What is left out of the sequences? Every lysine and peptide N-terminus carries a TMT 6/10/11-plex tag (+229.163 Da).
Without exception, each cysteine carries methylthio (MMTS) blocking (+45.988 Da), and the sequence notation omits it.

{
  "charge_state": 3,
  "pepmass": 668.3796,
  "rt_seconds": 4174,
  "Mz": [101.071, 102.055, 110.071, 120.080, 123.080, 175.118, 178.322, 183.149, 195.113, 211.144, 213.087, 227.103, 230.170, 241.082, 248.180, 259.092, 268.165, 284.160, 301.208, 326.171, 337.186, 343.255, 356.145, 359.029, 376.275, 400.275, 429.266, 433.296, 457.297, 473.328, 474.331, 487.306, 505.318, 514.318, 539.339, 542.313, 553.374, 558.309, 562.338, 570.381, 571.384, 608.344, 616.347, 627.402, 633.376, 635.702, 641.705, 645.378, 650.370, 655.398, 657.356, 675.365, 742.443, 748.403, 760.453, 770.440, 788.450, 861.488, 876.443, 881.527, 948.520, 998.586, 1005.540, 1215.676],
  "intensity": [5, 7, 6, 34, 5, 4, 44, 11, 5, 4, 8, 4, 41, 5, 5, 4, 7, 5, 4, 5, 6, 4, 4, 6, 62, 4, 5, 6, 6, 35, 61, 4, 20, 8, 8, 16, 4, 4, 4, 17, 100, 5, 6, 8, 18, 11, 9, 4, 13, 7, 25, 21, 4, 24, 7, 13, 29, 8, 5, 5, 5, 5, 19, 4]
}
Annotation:
376.275  y1
505.318  y2
633.376  y3
748.403  y4
861.488  y5
948.520  y6
1005.540  y7
1215.676  y9
608.344  y9²⁺
400.275  b2
457.297  b3
675.365  b4
788.450  b5
998.586  b7
487.306  y2-H2O
616.347  y3-NH3
657.356  b4-H2O
770.440  b5-H2O
760.453  a5
268.165  internal-PIG
101.071  imm(Q)
102.055  imm(E)
230.170  tag ion
Assignment: GIGW[+31.9898]IPIGSLDQEK
Match probability: 0.90
Competing matches: none found
Modified residues: dioxidation on W4 | Molecular formula: C85[13C]8H149N19[15N]2O27 | Precursor error: +1.4 ppm | Share of listed intensity explained: 41% | Bond coverage: 11 of 13 | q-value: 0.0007 | Source protein: Nebulin (Neb, A0A571BF58) | Observed mass: 2002.117 Da

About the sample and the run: Material from Mus musculus was analysed. The sample: strain: C57BL/6J; material: quadriceps muscle; extract: TiO2 phosphopeptide enrichment (acetyl-lysine flow-through); sex: female; mixed groups: young, aged, aged + Corylin, pooled reference. Proteins were subjected to digestion with trypsin. For these measurements the instrument was Orbitrap Fusion Lumos.